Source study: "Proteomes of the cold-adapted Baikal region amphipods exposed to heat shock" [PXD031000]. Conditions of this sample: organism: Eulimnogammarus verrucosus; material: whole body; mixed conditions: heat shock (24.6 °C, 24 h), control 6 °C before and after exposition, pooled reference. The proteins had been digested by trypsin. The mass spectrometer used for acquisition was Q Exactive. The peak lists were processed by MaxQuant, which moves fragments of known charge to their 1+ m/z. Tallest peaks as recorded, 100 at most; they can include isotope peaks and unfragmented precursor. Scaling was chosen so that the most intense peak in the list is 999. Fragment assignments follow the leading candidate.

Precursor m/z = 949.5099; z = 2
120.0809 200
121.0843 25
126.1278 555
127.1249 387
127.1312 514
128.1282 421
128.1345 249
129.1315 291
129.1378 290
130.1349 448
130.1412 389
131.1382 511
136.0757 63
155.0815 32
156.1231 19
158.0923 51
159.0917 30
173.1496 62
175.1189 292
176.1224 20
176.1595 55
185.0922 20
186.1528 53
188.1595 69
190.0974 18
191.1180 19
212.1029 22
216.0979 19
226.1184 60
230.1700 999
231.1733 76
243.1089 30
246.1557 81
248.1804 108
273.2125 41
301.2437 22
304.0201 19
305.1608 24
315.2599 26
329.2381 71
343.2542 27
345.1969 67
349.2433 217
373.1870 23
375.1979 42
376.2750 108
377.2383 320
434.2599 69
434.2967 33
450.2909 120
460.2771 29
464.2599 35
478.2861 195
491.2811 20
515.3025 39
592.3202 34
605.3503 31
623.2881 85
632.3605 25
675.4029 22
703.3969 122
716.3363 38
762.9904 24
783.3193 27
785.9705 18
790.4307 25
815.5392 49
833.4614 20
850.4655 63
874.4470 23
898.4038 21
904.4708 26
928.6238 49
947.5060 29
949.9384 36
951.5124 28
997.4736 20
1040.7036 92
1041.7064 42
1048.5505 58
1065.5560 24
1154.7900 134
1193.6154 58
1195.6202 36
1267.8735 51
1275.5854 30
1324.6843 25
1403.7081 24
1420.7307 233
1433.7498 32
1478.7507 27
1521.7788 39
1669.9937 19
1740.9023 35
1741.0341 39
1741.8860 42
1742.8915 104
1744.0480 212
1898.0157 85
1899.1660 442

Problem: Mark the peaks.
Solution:
m/z 120.08: immonium F
m/z 121.08: immonium F isotope
m/z 126.13: reporter
m/z 127.12: reporter
m/z 127.13: reporter
m/z 128.13: reporter
m/z 128.13: reporter
m/z 129.13: reporter
m/z 129.14: reporter
m/z 130.13: reporter
m/z 130.14: reporter
m/z 131.14: reporter
m/z 158.09: y(1)-NH3
m/z 175.12: y(1)
m/z 176.12: y(1) isotope
m/z 226.12: PGA internal
m/z 230.17: whole tag
m/z 231.17: whole tag isotope
m/z 305.16: y(2)-NH3
m/z 349.24: a(1)
m/z 373.19: PGAF internal
m/z 377.24: b(1)
m/z 450.29: a(2)
m/z 460.28: b(2)-H2O
m/z 464.26: y(4)
m/z 478.29: b(2)
m/z 592.32: y(5)
m/z 632.36: b(4)
m/z 675.40: a(5)
m/z 703.40: b(5)
m/z 833.46: y(7)
m/z 850.47: b(6)
m/z 947.51: y(8)
m/z 951.51: b(7)
m/z 1048.55: y(9)
m/z 1065.56: b(8)
m/z 1193.62: b(9)
m/z 1195.62: y(10)
m/z 1403.71: y(13)-NH3
m/z 1420.73: y(13)
m/z 1521.78: y(14)
m/z 1898.02: precursor

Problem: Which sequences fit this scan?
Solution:
1) (tmt)-FTPGAFTNQIQAAFR	very strong

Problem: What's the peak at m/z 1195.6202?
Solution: Ion: y(10). m/z: 1195.6202. Corresponds to the last 10 residues (FTNQIQAAFR), charge 1+.

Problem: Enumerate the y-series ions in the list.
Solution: y1, y4, y5, y7, y8, y9, y10, y13 and y14.

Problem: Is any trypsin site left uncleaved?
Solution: Zero missed sites.